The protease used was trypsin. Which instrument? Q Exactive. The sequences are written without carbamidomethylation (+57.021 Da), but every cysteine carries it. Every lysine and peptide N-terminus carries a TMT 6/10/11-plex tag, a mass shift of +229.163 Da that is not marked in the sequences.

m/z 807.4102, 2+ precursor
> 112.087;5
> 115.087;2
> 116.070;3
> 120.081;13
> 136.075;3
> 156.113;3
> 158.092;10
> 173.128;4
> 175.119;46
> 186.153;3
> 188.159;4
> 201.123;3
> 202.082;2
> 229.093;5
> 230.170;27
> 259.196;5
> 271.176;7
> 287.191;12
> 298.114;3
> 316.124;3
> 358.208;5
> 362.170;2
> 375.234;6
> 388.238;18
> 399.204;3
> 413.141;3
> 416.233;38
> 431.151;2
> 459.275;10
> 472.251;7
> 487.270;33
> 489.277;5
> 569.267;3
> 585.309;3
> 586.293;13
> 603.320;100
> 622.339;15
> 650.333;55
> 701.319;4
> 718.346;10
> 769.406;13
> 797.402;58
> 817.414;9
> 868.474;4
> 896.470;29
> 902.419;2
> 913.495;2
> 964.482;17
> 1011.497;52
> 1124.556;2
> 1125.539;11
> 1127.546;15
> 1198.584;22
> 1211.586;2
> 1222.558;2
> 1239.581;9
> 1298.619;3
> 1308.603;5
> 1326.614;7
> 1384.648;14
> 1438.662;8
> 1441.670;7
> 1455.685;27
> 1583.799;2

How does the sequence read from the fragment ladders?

The uncharged mass of the precursor at m/z 807.4102 (2+) is 1612.806 Da.

From the C-terminus, the y series, with water plus one proton (19.018) as its origin:
y1 175.119: +156.101 = R
y3 375.234: +200.115 = a mass that would fit L/I + S, or T + V
y4 489.277: +114.043 = N
y5 603.320: +114.043 = N
y6 718.346: +115.026 = D
y7 817.414: +99.068 = V
y8 964.482: +147.068 = F
y9 1127.546: +163.064 = Y
y10 1198.584: +71.038 = A
Difference between MH+ and the last y ion: 415.23 = a mass that would fit W, or A + D, or E + G, after taking off the terminal +229.16

b ladder from the N-terminus, baseline proton = 1.007:
b1 287.191: +286.184 = G with the terminal +229.16
b2 416.233: +129.042 = E
b3 487.270: +71.037 = A
b4 650.333: +163.063 = Y
b5 797.402: +147.069 = F
b6 896.470: +99.068 = V
b7 1011.497: +115.027 = D
b8 1125.539: +114.042 = N
b9 1239.581: +114.042 = N
b10 1326.614: +87.033 = S
Difference between MH+ less water and the last b ion: 269.19 = a mass that would fit L/I + R

The complement of y 175.119 lies 113.09 from b 1326.614: L/I

The matched peptide reads GEAYFVDNNSLR and has a calculated mass of 1612.805 Da. The mass differences alone cannot distinguish L from I.

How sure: near certain, 99%
Assignments: 112.09 = immonium R-NH3, 120.08 = immonium F, 136.08 = immonium Y, 158.09 = y1-NH3, 173.13 = SL-CO internal, 175.12 = y1, 201.12 = SL internal, 202.08 = NS internal, 229.09 = NN internal, 230.17 = whole tag, 259.20 = a1, 271.18 = y2-NH3, 287.19 = b1, 298.11 = NNS-H2O internal, 316.12 = NNS internal, 358.21 = y3-NH3, 362.17 = FVD internal, 375.23 = y3, 388.24 = a2, 416.23 = b2, 431.15 = DNNS internal, 459.28 = a3, 472.25 = y4-NH3, 487.27 = b3, 489.28 = y4, 585.31 = y5-H2O, 586.29 = y5-NH3, 603.32 = y5, 622.34 = a4, 650.33 = b4, 701.32 = y6-NH3, 718.35 = y6, 769.41 = a5, 797.40 = b5, 817.41 = y7, 868.47 = a6, 896.47 = b6, 964.48 = y8, 1011.50 = b7, 1125.54 = b8, 1127.55 = y9, 1198.58 = y10, 1211.59 = a9, 1222.56 = b9-NH3, 1239.58 = b9, 1298.62 = a10, 1308.60 = b10-H2O, 1326.61 = b10